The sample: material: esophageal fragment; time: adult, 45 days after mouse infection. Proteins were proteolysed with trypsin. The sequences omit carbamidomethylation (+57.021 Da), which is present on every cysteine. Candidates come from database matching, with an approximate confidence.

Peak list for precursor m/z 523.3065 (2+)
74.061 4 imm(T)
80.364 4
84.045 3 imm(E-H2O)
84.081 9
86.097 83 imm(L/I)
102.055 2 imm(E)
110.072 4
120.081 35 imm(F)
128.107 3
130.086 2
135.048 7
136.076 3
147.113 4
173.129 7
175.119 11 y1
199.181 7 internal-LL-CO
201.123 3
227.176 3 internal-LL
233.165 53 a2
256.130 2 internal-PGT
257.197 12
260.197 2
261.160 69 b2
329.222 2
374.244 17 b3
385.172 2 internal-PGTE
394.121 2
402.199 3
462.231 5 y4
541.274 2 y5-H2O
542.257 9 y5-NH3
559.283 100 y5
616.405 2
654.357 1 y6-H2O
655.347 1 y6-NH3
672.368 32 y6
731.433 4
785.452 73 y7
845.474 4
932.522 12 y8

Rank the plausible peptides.
IFLLPGTER
Reliability: very strong, 99%